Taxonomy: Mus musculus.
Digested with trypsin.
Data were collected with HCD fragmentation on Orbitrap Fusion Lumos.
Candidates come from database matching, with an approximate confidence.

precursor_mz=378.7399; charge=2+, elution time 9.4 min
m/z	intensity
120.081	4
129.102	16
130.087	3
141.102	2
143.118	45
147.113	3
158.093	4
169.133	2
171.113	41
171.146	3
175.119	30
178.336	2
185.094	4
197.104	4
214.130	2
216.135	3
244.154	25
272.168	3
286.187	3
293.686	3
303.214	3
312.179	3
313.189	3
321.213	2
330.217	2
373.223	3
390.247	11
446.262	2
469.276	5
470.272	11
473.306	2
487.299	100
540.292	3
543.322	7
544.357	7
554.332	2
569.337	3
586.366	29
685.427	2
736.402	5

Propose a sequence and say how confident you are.
1. AVVPSKR, probability 99%

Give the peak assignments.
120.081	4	none
129.102	16	none
130.087	3	none
141.102	2	none
143.118	45	a(2)
147.113	3	none
158.093	4	y(1)-NH3
169.133	2	none
171.113	41	b(2)
171.146	3	none
175.119	30	y(1)
178.336	2	none
185.094	4	int. PS
197.104	4	none
214.130	2	none
216.135	3	int. SK
244.154	25	y(4)++
272.168	3	none
286.187	3	y(2)-NH3
293.686	3	y(5)++
303.214	3	y(2)
312.179	3	none
313.189	3	int. PSK
321.213	2	none
330.217	2	none
373.223	3	y(3)-NH3
390.247	11	y(3)
446.262	2	none
469.276	5	none
470.272	11	y(4)-NH3
473.306	2	none
487.299	100	y(4)
540.292	3	none
543.322	7	none
544.357	7	none
554.332	2	none
569.337	3	y(5)-NH3
586.366	29	y(5)
685.427	2	y(6)
736.402	5	none

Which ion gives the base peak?
That's y(4) at m/z 487.299, in other words the last 4 residues (PSKR), charge 1+.

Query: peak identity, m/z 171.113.
The peak at m/z 171.113 is assigned to b(2), which represents the first 2 residues (AV), charge 1+.

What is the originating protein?
Heterogeneous nuclear ribonucleoproteins C1/C2 (Hnrnpc, Q9Z204), residues 152 to 158.